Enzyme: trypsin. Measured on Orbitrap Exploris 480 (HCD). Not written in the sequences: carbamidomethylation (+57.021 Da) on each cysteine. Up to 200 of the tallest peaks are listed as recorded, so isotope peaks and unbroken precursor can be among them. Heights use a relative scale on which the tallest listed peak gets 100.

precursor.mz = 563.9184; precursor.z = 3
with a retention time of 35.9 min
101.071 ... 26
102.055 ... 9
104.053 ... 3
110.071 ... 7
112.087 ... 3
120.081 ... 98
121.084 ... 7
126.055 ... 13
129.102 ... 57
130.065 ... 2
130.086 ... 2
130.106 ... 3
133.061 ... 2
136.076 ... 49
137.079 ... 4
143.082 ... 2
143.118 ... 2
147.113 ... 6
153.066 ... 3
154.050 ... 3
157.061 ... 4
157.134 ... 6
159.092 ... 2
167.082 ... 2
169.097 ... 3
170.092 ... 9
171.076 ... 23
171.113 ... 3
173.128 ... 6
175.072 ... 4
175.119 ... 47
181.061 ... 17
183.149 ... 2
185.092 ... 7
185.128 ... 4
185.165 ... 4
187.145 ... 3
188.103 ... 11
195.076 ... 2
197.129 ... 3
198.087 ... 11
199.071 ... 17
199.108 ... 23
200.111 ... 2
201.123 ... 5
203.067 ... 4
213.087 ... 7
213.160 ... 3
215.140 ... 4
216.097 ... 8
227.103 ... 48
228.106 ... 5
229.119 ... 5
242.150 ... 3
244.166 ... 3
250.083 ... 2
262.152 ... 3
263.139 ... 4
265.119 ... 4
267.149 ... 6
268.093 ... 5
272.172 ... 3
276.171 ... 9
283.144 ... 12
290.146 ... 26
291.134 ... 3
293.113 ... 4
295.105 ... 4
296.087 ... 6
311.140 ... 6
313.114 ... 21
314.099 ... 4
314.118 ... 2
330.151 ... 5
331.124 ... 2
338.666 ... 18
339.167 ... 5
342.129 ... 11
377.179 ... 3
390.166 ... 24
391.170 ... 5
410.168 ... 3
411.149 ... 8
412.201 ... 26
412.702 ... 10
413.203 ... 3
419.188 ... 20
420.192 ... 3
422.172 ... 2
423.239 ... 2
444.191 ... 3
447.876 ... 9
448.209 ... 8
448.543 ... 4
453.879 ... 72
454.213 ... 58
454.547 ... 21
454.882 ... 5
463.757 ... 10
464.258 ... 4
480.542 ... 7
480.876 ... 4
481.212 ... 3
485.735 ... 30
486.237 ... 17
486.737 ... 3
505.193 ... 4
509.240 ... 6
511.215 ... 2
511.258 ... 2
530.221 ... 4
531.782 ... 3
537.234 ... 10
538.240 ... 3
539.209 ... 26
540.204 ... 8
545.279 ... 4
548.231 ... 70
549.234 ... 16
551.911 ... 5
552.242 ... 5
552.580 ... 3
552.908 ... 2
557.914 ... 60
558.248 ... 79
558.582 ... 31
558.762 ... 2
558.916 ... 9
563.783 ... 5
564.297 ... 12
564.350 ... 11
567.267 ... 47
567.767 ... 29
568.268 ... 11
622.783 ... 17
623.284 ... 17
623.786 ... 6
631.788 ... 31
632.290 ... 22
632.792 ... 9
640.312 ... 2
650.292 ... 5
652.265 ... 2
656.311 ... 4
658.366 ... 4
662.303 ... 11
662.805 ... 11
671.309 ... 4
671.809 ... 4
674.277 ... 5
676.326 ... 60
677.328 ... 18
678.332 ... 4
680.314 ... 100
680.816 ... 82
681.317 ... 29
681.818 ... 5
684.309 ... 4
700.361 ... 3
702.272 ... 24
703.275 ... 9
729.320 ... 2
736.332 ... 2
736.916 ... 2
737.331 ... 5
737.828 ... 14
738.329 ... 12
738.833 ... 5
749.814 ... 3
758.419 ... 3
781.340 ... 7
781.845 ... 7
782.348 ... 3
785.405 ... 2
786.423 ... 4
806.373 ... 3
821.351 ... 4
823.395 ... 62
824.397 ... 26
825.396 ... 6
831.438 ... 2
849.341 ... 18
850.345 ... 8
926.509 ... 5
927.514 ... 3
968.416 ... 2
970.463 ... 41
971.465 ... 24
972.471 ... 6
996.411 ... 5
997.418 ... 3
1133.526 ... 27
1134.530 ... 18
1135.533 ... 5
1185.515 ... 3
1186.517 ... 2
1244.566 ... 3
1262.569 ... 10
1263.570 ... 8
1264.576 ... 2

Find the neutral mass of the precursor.
Mass (neutral) 1688.733 Da, computed as (m/z − 1.00728) × 3.

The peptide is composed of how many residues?
It has 13 residues.

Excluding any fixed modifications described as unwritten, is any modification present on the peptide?
None.

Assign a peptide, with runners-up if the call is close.
1. QSDPEYFFKEEDR, firm

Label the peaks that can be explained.
680.31: y10(2+); 120.08: F immonium; 680.82: y10(2+) 13C; 558.25: parent-18(3+) 13C; 453.88: y10(3+); 548.23: y4; 823.40: y6; 557.91: parent-18(3+); 676.33: y5; 454.21: y10(3+) 13C; 136.08: Y immonium; 227.10: int. PE; 567.27: y8(2+); 175.12: y1; 970.46: y7; 558.58: parent-18(3+) 13C2; 631.79: y9(2+); 485.74: y7(2+); 681.32: y10(2+) 13C2; 567.77: y8(2+) 13C; 1133.53: y8; 412.20: y6(2+); 539.21: b5-18; 101.07: a1; 824.40: y6 13C; 290.15: y2; 390.17: int. PEY; 971.47: y7 13C; 702.27: b6-18; 199.11: int. PE-28; 632.29: y9(2+) 13C; 454.55: y10(3+) 13C2; 313.11: b3-18; 419.19: y3; 338.67: y5(2+); 1134.53: y8 13C; 677.33: y5 13C; 849.34: b7-18; 486.24: y7(2+) 13C; 622.78: y9-18(2+); 199.07: b2-17; 623.28: y9-18(2+) 13C; 549.23: y4 13C; 737.83: y11(2+); 738.33: y11(2+) 13C; 283.14: int. YF-28; 198.09: b2-18; 188.10: a2; 342.13: int. DPE; 568.27: y8(2+) 13C2; 1262.57: y9; 537.23: int. PEYF; 412.70: y6(2+) 13C; 632.79: y9(2+) 13C2; 703.28: b6-18 13C; 558.92: parent-18(3+) 13C3; 276.17: int. FK; 102.06: E immonium; 216.10: b2; 850.35: b7-18 13C; 1263.57: y9 13C; 411.15: b4-17; 781.85: y12(2+) 13C; 121.08: F immonium 13C; 781.34: y12(2+); 213.09: int. DP; 185.09: int. DP-28; 972.47: y7 13C2; 825.40: y6 13C2; 311.14: int. YF; 623.79: y9-18(2+) 13C2; 738.83: y11(2+) 13C2; 228.11: int. PE 13C; 454.88: y10(3+) 13C3; 1135.53: y8 13C2; 996.41: b8-18; 330.15: y5-17(2+); 681.82: y10(2+) 13C3; 391.17: int. PEY 13C; 339.17: y5(2+) 13C; 671.31: y10-18(2+); 314.10: b3-17; 530.22: y4-18; 137.08: Y immonium 13C; 293.11: int. EY; 265.12: int. EY-28; 671.81: y10-18(2+) 13C; 203.07: int. SD; 505.19: int. DPEY; 678.33: y5 13C2; 175.07: int. SD-28; 486.74: y7(2+) 13C2; 806.37: y6-17; 997.42: b8-18 13C; 420.19: y3 13C; 112.09: R-17 immonium; 410.17: b4-18; 413.20: y6(2+) 13C2; 782.35: y12(2+) 13C2; 538.24: int. PEYF 13C; 1244.57: y9-18; 200.11: int. PE-28 13C; 729.32: y11-17(2+); 331.12: b3; 1264.58: y9 13C2; 423.24: int. FFK; 314.12: b3-18 13C